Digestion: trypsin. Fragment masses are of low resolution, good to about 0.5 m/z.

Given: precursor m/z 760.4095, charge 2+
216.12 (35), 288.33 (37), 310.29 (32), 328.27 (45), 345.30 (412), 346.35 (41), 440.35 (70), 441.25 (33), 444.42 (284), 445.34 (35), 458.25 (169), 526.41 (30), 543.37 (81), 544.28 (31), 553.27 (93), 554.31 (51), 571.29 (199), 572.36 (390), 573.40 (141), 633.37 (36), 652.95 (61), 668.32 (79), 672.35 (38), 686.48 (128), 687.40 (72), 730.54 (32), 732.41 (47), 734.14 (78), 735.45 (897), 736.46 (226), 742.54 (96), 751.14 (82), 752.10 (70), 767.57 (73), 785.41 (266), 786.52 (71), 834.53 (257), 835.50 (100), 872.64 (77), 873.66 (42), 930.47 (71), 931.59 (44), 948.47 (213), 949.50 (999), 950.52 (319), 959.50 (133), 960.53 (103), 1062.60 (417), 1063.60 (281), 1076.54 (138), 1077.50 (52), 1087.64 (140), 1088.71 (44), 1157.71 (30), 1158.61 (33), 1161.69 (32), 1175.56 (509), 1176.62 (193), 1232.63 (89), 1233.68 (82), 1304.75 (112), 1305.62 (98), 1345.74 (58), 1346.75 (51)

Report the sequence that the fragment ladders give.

The neutral mass calculated from the precursor m/z 760.4095 and charge 2+ is 1518.804 Da.

Stepping through the y ions from the C-terminus, beginning from water plus a proton (19.018):
y2 288.33: +269.31 = a gap, perhaps L/I + R
y3 345.30: +56.97 = G
y4 444.42: +99.12 = V
y5 572.36: +127.94 = K/Q
y6 735.45: +163.09 = Y
y7 834.53: +99.08 = V
y8 949.50: +114.97 = D
y9 1062.60: +113.10 = L/I
y11 1304.75: +242.15 = a gap, perhaps E + L/I, or K/Q + N
How far from the last y ion to MH+? 215.06 = a gap, perhaps K/Q + S, or N + T

b ions, from the N-terminus, starting at a proton (1.007):
b2 216.12: +215.11 = a gap, perhaps K/Q + S, or N + T
b4 458.25: +242.13 = a gap, perhaps E + L/I, or K/Q + N
b5 571.29: +113.04 = L/I
b6 686.48: +115.19 = D
b7 785.41: +98.93 = V
b8 948.47: +163.06 = Y
b9 1076.54: +128.07 = K/Q
b 1232.63: +156.09 = a gap, perhaps R, or G + V
b 1345.74: +113.11 = L/I
Whole peptide (MH+, less water) minus the last b ion: 156.06 = R

Combined: [gap 215.11][gap 242.13]LDVY(K/Q)VGLR. These steps give only the mass of each gap. Read L as L or I.

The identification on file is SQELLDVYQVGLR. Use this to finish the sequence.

215.11 Da is SQ, whose residues add up to 215.091.
242.13 Da is EL, whose residues add up to 242.127.
Whole peptide: calculated 1518.804 Da, measured 1518.804.

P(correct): 99%
Interpreted peaks: 216.12 [b2] | 288.33 [y2] | 345.30 [y3] | 440.35 [b4-H2O] | 444.42 [y4] | 445.34 [y4 isotope] | 458.25 [b4] | 543.37 [a5] | 553.27 [b5-H2O] | 571.29 [b5] | 572.36 [y5] | 573.40 [y5 isotope] | 652.95 [y11++] | 668.32 [b6-H2O] | 686.48 [b6] | 687.40 [b6 isotope] | 735.45 [y6] | 736.46 [y6 isotope] | 785.41 [b7] | 786.52 [b7 isotope] | 834.53 [y7] | 835.50 [y7 isotope] | 930.47 [b8-H2O] | 948.47 [b8] | 949.50 [y8] | 950.52 [y8 isotope] | 1062.60 [y9] | 1063.60 [y9 isotope] | 1076.54 [b9] | 1077.50 [b9 isotope] | 1175.56 [b10 or y10] | 1232.63 [b11] | 1233.68 [b11 isotope] | 1304.75 [y11] | 1305.62 [y11 isotope] | 1345.74 [b12] | 1346.75 [b12 isotope]